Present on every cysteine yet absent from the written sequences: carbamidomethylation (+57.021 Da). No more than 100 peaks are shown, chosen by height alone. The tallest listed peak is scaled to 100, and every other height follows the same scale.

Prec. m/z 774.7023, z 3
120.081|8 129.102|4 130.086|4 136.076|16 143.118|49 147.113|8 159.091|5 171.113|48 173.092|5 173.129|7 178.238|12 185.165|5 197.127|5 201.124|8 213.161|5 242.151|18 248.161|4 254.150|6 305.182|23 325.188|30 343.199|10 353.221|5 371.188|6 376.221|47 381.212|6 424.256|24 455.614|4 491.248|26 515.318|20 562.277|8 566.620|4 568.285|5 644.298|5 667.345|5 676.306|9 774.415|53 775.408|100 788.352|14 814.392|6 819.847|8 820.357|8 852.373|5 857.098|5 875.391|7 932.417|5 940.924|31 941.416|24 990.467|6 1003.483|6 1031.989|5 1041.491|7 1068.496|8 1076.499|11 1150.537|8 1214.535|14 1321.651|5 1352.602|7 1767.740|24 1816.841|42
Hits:
- GLATVIESEAHFQTEM[Oxidation]AN[Deamidated]AGTK	99%
Molecular formula: C98H156N26O37S
Share of listed intensity explained: 58%
Bond coverage: 14 of 21
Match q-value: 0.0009
Residues the ladder does not order: G1-L2, S8-A10, F12-M16
Peak assignments:
m/z 147.11: y1
m/z 248.16: y2
m/z 305.18: y3
m/z 376.22: y4
m/z 491.25: y5
m/z 562.28: y6
m/z 1214.54: y11
m/z 676.31: y12(2+)
m/z 819.85: y15(2+)
m/z 1767.74: y16
m/z 940.92: y17(2+)
m/z 990.47: y18(2+)
m/z 1076.50: y20(2+)
m/z 171.11: b2
m/z 242.15: b3
m/z 343.20: b4
m/z 129.10: y1-H2O
m/z 130.09: y1-NH3
m/z 1150.54: y11-CH4SO
m/z 1816.84: y17-CH4SO
m/z 932.42: y17-NH3(2+)
m/z 1031.99: y19-H2O(2+)
m/z 325.19: b4-H2O
m/z 424.26: b5-H2O
m/z 143.12: a2
m/z 173.09: internal AT
m/z 173.13: internal TV-CO
m/z 185.17: internal VI-CO
m/z 201.12: internal TV
m/z 213.16: internal VI
m/z 120.08: Imm-F

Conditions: Species listed for the study: Spodoptera frugiperda and Trichoplusia ni. The sample: strain: High Five; material: cells; extract: tryptic peptides, high pH reversed-phase prefractionated; method: MaxQuant Andromeda peak list, HCD FTMS. Enzyme used for proteolysis: trypsin. The software merged each recognised isotope cluster into one peak at charge 1.